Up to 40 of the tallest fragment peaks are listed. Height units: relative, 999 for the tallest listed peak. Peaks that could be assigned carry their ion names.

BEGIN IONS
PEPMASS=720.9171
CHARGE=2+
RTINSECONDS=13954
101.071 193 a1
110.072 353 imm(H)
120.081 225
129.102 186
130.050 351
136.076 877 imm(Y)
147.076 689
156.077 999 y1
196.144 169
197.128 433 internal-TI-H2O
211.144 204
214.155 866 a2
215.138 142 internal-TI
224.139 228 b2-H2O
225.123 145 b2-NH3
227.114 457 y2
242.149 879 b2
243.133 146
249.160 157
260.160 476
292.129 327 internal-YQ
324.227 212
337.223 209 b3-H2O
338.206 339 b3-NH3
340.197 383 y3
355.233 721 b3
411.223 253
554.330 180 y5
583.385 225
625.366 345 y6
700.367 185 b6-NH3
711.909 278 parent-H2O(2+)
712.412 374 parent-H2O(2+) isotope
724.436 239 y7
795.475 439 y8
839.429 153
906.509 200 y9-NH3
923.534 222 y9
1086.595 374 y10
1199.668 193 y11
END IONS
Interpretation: QLLYQAVATILAH (confidence 99%)
Error: +4.2 ppm
Share of listed intensity explained: 75%
Bond coverage: 10 of 12
Protein's organism: Homo sapiens
Residues the ladder does not order: Q1-L2, T9-I10

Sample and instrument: Sample from Homo sapiens. Conditions of this sample: material: peripheral blood mononuclear cell nuclear extract; treatment: none (nuclear proteome); extract: nuclear extract, FASP digest; method: label-free, SAX fractionation; fraction: SAX pH 6. Fragmentation by HCD.